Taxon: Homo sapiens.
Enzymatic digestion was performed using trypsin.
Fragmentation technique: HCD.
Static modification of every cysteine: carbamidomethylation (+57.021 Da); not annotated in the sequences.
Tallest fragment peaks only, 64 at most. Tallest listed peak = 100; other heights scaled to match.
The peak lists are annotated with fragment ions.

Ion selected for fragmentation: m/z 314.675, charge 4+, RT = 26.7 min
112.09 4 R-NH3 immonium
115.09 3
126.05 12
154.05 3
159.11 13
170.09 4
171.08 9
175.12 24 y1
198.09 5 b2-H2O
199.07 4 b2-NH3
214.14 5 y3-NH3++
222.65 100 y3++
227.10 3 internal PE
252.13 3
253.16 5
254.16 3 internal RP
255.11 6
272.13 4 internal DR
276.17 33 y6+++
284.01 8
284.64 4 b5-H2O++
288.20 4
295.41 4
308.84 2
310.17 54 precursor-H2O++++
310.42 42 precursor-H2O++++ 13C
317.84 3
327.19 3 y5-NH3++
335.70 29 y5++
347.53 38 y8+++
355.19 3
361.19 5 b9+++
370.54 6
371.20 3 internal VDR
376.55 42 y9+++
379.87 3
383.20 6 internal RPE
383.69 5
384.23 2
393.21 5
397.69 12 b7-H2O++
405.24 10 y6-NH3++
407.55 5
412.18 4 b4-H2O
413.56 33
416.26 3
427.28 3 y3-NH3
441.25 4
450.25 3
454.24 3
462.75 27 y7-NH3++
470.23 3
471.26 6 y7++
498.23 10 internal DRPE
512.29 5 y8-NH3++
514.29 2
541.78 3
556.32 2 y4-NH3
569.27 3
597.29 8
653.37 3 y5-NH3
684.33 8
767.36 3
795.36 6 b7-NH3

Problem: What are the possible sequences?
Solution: QSVDRPELRR, probability 0.99

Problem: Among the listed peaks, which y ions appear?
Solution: y1, y3, y5, y6, y7, y8 and y9.